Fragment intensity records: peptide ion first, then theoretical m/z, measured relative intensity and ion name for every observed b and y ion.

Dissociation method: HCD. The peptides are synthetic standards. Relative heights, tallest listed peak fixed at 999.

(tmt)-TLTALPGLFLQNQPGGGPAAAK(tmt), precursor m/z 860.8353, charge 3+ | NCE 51
331.218	280	b1+
376.276	270	y1+
444.302	310	b2+
447.313	230	y2+
518.350	200	y3+
545.350	689	b3+
589.387	100	y4+
616.387	999	b4+
686.440	90	y5+
729.471	559	b5+
743.461	40	y6+
800.483	30	y7+
826.524	20	b6+
857.504	40	y8+
883.545	250	b7+
954.557	50	y9+
996.629	40	b8+

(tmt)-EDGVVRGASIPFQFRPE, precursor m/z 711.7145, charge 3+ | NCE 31
148.060	65	y1+
245.113	687	y2+
359.213	130	b1+
443.253	493	b6++
460.735	337	y7++
474.240	999	b2+
531.261	91	b3+
548.283	104	y4+
550.799	337	b9++
607.341	610	b10++
676.341	104	y5+
729.398	532	b5+
793.430	415	b13++
830.452	739	y15++
866.965	104	b14++
887.965	117	y16++
920.462	713	y7+
1213.674	78	b10+
1248.637	169	y11+

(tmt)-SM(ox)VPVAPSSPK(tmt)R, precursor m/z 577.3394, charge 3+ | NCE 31
175.119	288	y1+
315.218	155	y3++
317.202	206	b1+
358.734	103	y4++
402.250	31	y5++
450.777	803	y6++
464.238	165	b2+
486.295	402	y7++
535.830	31	y8++
563.306	917	b3+
584.356	999	y9++
629.430	93	y3+
633.890	206	y10++
660.359	21	b4+
707.408	82	y11++
716.462	51	y4+
759.427	237	b5+
778.450	165	b11++
803.494	124	y5+
830.464	330	b6+
900.546	752	y6+
971.584	258	y7+
1070.652	41	y8+
1167.705	227	y9+